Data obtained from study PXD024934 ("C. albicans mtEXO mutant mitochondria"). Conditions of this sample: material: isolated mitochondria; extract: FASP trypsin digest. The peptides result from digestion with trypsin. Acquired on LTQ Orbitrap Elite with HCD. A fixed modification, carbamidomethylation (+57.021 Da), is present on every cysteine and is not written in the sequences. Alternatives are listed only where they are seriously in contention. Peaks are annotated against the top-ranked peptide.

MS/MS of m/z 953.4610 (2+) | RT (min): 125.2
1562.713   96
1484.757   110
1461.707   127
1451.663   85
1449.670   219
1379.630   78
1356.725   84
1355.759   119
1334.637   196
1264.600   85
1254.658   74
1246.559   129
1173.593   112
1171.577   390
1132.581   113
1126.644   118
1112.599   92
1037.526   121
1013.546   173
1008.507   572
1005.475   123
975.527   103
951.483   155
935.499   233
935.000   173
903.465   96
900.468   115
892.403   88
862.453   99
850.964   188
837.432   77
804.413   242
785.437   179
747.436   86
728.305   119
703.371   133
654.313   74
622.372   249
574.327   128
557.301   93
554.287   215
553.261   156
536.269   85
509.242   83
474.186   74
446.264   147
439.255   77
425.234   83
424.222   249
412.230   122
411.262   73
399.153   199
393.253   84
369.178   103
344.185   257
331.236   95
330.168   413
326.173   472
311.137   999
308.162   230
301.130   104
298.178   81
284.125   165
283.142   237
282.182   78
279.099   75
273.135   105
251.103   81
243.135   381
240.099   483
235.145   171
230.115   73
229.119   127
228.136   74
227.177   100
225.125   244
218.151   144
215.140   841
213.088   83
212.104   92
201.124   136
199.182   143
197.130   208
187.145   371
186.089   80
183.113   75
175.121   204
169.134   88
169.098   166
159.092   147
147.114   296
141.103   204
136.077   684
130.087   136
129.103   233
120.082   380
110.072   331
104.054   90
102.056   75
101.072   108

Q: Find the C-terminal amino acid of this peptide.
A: K, lysine.

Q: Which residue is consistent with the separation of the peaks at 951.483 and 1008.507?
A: The step is 57.024; glycine (G) has residue mass 57.021 and matches it.

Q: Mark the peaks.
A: y1 (147.11) | y2 (218.15) | y3 (331.24) | y4 (446.26) | y5 (574.33) | y6 (703.37) | y7 (804.41) | y8 (951.48) | y9 (1008.51) | y10 (1171.58) | y11 (1334.64) | y12 (1449.67) | b2 (243.14) | b3 (344.19) | y1-H2O (129.10) | y1-NH3 (130.09) | y2-NH3 (201.12) | y5-NH3 (557.30) | b2-H2O (225.13) | b3-H2O (326.17) | b4-H2O (439.26) | b5-H2O (554.29) | a1 (102.06) | a2 (215.14) | int. TLD (330.17) | int. TEQD (474.19) | imm Q (101.07) | imm F (120.08) | imm Y (136.08)

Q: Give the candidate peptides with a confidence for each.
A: ELTLDYYGFTEQDLAK, near certain

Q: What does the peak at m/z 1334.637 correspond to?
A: That peak, m/z 1334.637, is y11: the last 11 residues (YYGFTEQDLAK), charge 1+.